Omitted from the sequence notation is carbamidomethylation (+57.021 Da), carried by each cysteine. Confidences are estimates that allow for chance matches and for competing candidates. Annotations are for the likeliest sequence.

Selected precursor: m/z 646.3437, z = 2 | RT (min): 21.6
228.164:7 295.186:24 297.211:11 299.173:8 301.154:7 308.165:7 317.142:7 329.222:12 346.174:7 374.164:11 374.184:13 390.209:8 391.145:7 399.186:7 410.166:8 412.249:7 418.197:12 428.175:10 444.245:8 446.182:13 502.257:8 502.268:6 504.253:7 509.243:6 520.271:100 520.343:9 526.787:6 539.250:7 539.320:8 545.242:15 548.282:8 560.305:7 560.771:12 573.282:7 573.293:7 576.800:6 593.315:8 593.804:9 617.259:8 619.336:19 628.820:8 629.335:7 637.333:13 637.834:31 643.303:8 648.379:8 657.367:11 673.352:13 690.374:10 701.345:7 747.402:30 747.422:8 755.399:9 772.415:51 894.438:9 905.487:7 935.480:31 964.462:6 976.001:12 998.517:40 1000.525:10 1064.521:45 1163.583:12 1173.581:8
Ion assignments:
y4 520.27
y5 +V 619.34
y6 +A 690.37
y7 +G 747.40
y9 +ST 935.48
y10 +E 1064.52
y11 +V 1163.58
b4 444.25
b7 +TGA 673.35
b8 +V 772.42
b10 +PE 998.52
b11^2 +F 573.29
y4-H2O 502.27
b8-NH3 755.40
a3 329.22
prec-H2O^2 637.33
prec-NH3^2 637.83
internal STGA 317.14
Putative peptide: KVESTGAVPEFK, probability 0.99
Chemical formula: C58H94N14O19
Precursor error: -7.1 ppm
Share of listed intensity explained: 53%
Cleavages seen: 10 of 11
Protein match: Hydroxysteroid dehydrogenase-like protein 2 (HSDL2, Q6YN16)
Protein positions: 284-295
Neutral mass: 1290.673 Da

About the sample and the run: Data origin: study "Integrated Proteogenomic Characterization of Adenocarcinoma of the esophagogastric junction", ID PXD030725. Species sampled: Homo sapiens. The sample: material: esophagogastric junction tissue. Protease used: trypsin. Recorded on autoflex.